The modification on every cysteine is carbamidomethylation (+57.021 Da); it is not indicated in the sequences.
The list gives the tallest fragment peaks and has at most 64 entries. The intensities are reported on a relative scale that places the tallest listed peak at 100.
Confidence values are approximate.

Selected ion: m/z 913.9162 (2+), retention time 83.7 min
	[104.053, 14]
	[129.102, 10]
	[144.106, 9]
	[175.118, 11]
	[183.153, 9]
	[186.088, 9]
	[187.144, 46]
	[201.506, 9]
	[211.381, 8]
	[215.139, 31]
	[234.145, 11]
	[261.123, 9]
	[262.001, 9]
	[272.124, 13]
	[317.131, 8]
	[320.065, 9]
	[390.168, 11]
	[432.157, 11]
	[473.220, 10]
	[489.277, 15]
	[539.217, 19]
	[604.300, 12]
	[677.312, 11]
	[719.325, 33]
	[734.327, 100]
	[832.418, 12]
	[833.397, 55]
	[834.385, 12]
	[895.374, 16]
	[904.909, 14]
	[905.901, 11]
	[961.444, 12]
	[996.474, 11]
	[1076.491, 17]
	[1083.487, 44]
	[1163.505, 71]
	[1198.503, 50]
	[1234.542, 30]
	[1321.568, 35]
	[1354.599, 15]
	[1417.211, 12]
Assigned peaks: y1+ 175.118, y4+ 489.277, y5+ 604.300, y6+ 719.325, y7+ 832.418, y8+ 961.444, y9+ 1076.491, y10+ 1163.505, y11+ 1234.542, y12+ 1321.568, b2+ 215.139, a2+ 187.144, p-H2O++ 904.909, imm. M 104.053
Shortlist: {"TLSGM[Oxidation]SASDELDDSQVR": "90%"}
Calculated mass: 1825.8000 Da; Share of listed intensity explained: 41%; Backbone bonds with an ion: 11 of 16; From protein: Vacuolar protein sorting-associated protein 28 homolog (VPS28, Q9UK41); Position in protein: 186-202; Species: Homo sapiens; Observed mass: 1825.818 Da

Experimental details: The sample was sourced from Homo sapiens. Experimental condition: material: colorectal tissue, microdissected cells (FFPE); clinical group: cancer. Dissociation method: HCD.